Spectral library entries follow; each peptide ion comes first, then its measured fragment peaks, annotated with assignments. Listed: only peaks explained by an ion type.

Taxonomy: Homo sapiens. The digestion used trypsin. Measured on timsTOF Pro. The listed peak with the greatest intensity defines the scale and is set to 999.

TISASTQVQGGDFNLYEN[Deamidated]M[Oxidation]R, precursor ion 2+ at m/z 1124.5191
mass: 437.180; i: 511; annotation: y3
mass: 566.222; i: 655; annotation: y4
mass: 672.331; i: 245; annotation: b7-NH3
mass: 689.354; i: 522; annotation: b7
mass: 729.287; i: 999; annotation: y5
mass: 770.415; i: 258; annotation: b8-H2O
mass: 788.412; i: 957; annotation: b8
mass: 898.473; i: 256; annotation: b9-H2O
mass: 916.464; i: 333; annotation: b9
mass: 938.419; i: 242; annotation: y16 2+
mass: 956.415; i: 357; annotation: y7
mass: 1017.451; i: 474; annotation: y18 2+
mass: 1115.982; i: 266; annotation: prec-NH3 2+
mass: 1275.546; i: 253; annotation: y10
mass: 1332.563; i: 357; annotation: y11
mass: 1333.561; i: 386; annotation: y11 isotope
mass: 1460.624; i: 818; annotation: y12
mass: 1559.677; i: 434; annotation: y13
Confidence: secure